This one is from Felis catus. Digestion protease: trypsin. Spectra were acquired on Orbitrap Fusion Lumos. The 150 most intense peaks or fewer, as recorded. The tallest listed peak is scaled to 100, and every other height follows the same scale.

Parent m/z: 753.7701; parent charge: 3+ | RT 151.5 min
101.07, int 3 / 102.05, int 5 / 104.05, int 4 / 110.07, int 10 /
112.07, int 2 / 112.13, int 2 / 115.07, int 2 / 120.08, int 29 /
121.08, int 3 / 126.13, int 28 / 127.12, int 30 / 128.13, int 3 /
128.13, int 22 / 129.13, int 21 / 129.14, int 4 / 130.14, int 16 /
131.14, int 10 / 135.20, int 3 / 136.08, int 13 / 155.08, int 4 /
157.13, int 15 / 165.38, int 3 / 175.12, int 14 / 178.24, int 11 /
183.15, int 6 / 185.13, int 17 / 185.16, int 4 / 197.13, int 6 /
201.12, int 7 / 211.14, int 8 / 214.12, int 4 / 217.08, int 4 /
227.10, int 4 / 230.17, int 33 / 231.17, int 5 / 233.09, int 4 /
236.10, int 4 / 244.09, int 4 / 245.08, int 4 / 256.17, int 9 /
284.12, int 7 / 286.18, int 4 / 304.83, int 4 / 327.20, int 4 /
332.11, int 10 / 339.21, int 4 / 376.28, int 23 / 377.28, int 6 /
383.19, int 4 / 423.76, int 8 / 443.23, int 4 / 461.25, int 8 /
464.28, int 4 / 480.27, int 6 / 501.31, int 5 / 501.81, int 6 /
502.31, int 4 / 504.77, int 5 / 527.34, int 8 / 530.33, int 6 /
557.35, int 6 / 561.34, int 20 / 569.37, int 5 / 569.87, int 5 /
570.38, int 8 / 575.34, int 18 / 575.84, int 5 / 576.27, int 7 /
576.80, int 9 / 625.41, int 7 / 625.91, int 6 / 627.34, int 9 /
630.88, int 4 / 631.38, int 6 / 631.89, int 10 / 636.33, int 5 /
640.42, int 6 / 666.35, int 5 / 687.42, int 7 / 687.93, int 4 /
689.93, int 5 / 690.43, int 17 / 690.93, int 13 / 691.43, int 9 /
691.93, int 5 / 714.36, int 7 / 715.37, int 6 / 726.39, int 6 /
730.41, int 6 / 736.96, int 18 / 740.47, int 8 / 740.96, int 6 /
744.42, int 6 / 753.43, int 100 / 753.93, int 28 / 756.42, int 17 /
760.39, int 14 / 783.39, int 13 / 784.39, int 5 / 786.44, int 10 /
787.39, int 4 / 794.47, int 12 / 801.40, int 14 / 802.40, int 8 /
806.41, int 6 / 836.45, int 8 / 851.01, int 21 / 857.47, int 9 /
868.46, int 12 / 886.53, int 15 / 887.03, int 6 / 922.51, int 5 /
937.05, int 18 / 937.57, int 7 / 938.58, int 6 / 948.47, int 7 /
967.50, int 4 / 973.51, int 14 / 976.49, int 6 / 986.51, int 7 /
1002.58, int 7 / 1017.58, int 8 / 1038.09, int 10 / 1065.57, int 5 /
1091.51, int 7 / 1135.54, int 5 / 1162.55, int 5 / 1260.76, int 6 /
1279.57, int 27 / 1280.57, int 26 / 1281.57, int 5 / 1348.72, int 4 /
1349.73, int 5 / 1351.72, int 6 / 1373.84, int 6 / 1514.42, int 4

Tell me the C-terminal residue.
R (arginine).

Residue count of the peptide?
Peptide length = 18 residues.

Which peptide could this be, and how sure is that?
ALAMTALDVIFK(tmt)PELLER, probability 99%

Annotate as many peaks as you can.
230.17,tag ion
127.12,reporter
120.08,imm. F
126.13,reporter
128.13,reporter
851.01,y12(2+)
129.13,reporter
937.05,y14(2+)
736.96,y10(2+)
185.13,b2
756.42,y6
130.14,reporter
157.13,a2
886.53,y13(2+)
175.12,y1
794.47,y11(2+)
868.46,b9-H2O
131.14,reporter
1038.09,y16(2+)
256.17,b3
687.42,y9(2+)
1002.58,y15(2+)
887.03,y13(2+) 13C
1260.76,y8
1373.84,y9
631.38,y8(2+) 13C
557.35,y7(2+)
530.33,y4
102.05,imm. E
231.17,tag ion 13C
687.93,y9(2+) 13C
630.88,y8(2+)
286.18,int(TAL)
129.14,reporter
104.05,imm. M
121.08,imm. F 13C
128.13,reporter

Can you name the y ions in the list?
y1, y4, y6, y7, y8, y9, y10, y11, y12, y13, y14, y15 and y16.

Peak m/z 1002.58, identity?
For m/z 1002.58, the assignment is y15(2+): the last 15 residues (MTALDVIFKPELLER), charge 2+.